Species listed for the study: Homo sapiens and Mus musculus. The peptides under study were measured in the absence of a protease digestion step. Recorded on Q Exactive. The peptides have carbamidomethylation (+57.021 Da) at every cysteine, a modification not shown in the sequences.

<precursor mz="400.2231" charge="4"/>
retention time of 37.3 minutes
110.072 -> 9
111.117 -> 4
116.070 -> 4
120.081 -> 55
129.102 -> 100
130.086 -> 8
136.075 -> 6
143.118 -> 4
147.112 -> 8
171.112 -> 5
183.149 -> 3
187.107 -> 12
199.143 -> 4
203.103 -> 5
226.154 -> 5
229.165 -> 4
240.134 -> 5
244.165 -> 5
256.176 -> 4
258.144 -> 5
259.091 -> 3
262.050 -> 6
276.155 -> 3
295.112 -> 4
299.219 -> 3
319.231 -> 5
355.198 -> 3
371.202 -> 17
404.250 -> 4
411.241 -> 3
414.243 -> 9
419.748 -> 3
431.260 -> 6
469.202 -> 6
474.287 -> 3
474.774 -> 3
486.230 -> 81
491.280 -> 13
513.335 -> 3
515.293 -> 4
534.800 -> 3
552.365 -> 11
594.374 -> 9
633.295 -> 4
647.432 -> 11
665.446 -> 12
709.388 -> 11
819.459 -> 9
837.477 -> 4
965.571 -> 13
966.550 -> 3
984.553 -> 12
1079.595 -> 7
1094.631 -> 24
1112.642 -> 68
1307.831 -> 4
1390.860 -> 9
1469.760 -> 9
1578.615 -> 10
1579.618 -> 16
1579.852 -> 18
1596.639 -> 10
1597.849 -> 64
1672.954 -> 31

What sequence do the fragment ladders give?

The precursor ion at m/z 400.2231 carries charge 4+, so its neutral mass is 1596.863 Da.

Reading from the C-terminal end, the y series starts at water plus a proton (19.018):
y1 147.112: +128.094 = K
y2 276.155: +129.043 = E
y3 404.250: +128.095 = K
y4 491.280: +87.030 = S
y6 709.388: +218.108 = possibly A + F
y7 837.477: +128.089 = K
y8 965.571: +128.094 = K
y9 1112.642: +147.071 = F
What is left from the last y ion to MH+: 485.23 = an unread stretch

b-ion ladder, read starting at the N-terminus, from a single proton (1.007):
b2 256.176: +255.169 = possibly R + V
b3 371.202: +115.026 = D
b4 486.230: +115.028 = D
b5 633.295: +147.065 = F

Sequence with mass gaps: [gap 255.169]DDFKK[gap 218.108]SKEK.

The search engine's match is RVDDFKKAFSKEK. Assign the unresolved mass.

RV accounts for the 255.169 gap (calc. 255.170).
AF accounts for the 218.108 gap (calc. 218.106).
The whole peptide comes to 1596.862 Da, against 1596.863 measured.

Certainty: 0.99
Marked peaks:
ion	m/z
y1	147.112
y2	276.155
y3	404.250
y4	491.280
y6	709.388
y6 2+	355.198
y7	837.477
y8	965.571
y9	1112.642
b2	256.176
b3	371.202
b4	486.230
b5	633.295
y1-H2O	129.102
y1-NH3	130.086
y2-H2O	258.144
y7-H2O	819.459
y8-H2O 2+	474.287
y8-NH3 2+	474.774
y9-H2O	1094.631
b2-NH3 2+	120.081
b4-NH3	469.202